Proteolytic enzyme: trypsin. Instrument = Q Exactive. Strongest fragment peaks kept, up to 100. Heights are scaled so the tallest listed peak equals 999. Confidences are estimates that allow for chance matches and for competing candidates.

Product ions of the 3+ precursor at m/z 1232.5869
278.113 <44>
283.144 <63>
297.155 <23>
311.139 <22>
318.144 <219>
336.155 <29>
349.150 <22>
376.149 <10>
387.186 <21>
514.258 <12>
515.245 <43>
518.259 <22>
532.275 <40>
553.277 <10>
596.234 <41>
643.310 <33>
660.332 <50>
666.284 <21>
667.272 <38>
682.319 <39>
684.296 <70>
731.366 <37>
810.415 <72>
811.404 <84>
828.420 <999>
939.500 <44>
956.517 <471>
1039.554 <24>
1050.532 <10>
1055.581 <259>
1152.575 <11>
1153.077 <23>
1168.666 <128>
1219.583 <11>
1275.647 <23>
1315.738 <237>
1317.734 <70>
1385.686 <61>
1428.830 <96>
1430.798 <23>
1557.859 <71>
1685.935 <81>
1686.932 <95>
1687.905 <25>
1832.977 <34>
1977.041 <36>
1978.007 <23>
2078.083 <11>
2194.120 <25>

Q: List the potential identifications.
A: STFYNANEGYLDQDTGSFGAEIFIVKPAQQQEK [firm]

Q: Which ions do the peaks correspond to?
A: 278.113 is int(YN); 283.144 is int(FY-CO); 297.155 is int(PAQ); 311.139 is int(FY); 318.144 is b3-H2O; 336.155 is b3; 349.150 is int(YNA); 387.186 is y3-NH3; 514.258 is y4-H2O; 515.245 is y4-NH3; 532.275 is y4; 596.234 is b5-NH3; 643.310 is y5-NH3; 660.332 is y5; 666.284 is b6-H2O; 667.272 is b6-NH3; 682.319 is int(PAQQQE); 684.296 is b6; 731.366 is y6; 810.415 is y7-H2O; 811.404 is y7-NH3; 828.420 is y7; 939.500 is y8-NH3; 956.517 is y8; 1039.554 is y19²⁺; 1055.581 is y9; 1152.575 is y21-NH3²⁺; 1153.077 is y21-NH3²⁺ 13C; 1168.666 is y10; 1315.738 is y11; 1428.830 is y12; 1557.859 is y13; 1685.935 is y15; 1686.932 is y15 13C; 1832.977 is y16; 1977.041 is y18; 2078.083 is y19

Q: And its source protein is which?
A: TRAF-like family protein (At5g26280, A0A1P8BA53), residues 189 to 221 (shared; other genes: 4).